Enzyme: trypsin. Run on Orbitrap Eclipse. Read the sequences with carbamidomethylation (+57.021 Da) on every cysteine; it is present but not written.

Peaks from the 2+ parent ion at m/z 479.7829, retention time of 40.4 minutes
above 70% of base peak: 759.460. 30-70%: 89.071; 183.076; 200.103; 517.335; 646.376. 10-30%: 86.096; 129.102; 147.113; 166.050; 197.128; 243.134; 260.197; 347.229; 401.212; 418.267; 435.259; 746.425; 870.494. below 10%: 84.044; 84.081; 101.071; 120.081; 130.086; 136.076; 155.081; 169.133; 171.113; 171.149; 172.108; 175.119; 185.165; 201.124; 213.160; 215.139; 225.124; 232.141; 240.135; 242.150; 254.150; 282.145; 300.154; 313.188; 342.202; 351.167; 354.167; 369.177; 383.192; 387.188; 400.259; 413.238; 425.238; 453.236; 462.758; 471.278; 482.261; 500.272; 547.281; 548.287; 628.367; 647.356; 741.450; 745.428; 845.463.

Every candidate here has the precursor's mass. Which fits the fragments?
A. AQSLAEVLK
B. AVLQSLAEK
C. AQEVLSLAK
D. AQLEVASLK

Answer: D
Matched b and y ions by option: 4 for A, 2 for B, 4 for C and 9 for D.

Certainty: confident, 99%
Marked peaks:
E-H2O immonium	84.044
K-NH3 immonium	84.081
L/I immonium	86.096
Q immonium	101.071
y1-H2O	129.102
y1-NH3	130.086
y1	147.113
internal VA	171.113
a2	172.108
b2-NH3	183.076
b2	200.103
y4-NH3^2	201.124
internal LE-CO	215.139
internal LE-H2O	225.124
internal QL	242.150
internal LE	243.134
y2	260.197
internal EVA-H2O	282.145
internal EVA	300.154
b3	313.188
internal LEV	342.202
y3	347.229
internal EVAS	387.188
y4-H2O	400.259
internal LEVA	413.238
y4	418.267
y8-H2O^2	435.259
y5	517.335
y6-H2O	628.367
y6	646.376
y7-H2O	741.450
y7	759.460
y8-NH3	870.494